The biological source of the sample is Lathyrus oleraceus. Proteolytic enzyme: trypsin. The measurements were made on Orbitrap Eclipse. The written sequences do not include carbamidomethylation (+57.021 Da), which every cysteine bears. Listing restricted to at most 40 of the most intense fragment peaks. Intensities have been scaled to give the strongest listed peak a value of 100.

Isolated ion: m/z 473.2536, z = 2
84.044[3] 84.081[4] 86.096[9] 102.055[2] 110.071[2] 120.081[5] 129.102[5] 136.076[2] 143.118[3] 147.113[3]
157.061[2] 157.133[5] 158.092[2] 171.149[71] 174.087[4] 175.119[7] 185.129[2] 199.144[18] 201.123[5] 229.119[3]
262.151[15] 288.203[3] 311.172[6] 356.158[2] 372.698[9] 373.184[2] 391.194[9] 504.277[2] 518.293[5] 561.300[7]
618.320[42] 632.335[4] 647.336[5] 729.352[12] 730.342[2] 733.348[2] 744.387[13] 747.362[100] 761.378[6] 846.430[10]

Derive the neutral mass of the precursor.
By the relation M = (m/z − 1.00728) × 2, M is 944.493 Da.

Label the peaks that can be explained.
84.044 is imm E-H2O, 86.096 is imm L/I, 102.055 is imm E, 158.092 is y1-NH3, 171.149 is a2, 175.119 is y1, 199.144 is b2, 201.123 is int VE-CO, 229.119 is int VE, 262.151 is y2, 373.184 is y3-H2O, 391.194 is y3, 504.277 is y4, 561.300 is y5, 618.320 is y6, 729.352 is y7-H2O, 730.342 is y7-NH3, 747.362 is y7, 846.430 is y8

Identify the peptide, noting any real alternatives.
1. VVEGGIESR | confident

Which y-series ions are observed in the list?
y1, y2, y3, y4, y5, y6, y7 and y8.